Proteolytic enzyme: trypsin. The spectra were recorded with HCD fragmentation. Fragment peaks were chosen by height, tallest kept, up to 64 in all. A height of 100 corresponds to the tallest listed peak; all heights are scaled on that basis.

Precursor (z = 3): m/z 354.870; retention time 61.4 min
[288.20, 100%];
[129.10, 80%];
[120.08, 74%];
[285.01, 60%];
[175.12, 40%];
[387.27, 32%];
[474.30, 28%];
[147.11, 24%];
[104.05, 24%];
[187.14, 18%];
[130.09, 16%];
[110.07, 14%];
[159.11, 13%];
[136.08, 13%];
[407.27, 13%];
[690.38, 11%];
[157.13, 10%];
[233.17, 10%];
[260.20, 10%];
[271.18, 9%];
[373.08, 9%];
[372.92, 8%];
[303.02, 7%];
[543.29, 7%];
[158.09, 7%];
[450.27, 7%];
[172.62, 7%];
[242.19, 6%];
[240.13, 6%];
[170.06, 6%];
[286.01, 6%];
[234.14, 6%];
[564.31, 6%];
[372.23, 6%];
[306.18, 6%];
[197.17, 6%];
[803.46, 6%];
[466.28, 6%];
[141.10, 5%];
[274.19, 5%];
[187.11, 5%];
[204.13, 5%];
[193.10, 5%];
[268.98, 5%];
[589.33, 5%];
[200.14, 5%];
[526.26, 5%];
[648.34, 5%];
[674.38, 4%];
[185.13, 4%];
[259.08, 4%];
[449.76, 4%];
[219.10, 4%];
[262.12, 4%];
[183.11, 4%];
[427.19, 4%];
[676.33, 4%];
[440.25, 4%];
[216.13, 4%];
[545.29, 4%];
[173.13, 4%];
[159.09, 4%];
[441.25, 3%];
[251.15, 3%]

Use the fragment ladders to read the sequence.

At charge 3+, a precursor m/z of 354.870 gives a neutral mass of 1061.588 Da.

y ladder as read from the C-terminus, with water plus a proton (19.018) as the base:
y1 175.12: +156.10 = R
y2 288.20: +113.08 = L/I
y3 387.27: +99.07 = V
y4 474.30: +87.03 = S
y5 589.33: +115.03 = D
y6 690.38: +101.05 = T
y7 803.46: +113.08 = L/I
The gap from the last y ion to the whole peptide (MH+) is 259.14, which corresponds to perhaps K + M (order unknown)

What the steps support is {259.14}LTDSVLR; they leave the rest open. Read L as L or I.

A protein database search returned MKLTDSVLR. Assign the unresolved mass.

Gap 259.14 -> MK (259.135)
Calculated mass 1061.590 Da; observed 1061.588 Da.

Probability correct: 0.99
Annotated peaks:
- 104.05: imm. M
- 158.09: y(1)-NH3
- 175.12: y(1)
- 271.18: y(2)-NH3
- 288.20: y(2)
- 387.27: y(3)
- 466.28: y(8)^2
- 474.30: y(4)
- 589.33: y(5)
- 648.34: a(6)
- 676.33: b(6)
- 690.38: y(6)
- 803.46: y(7)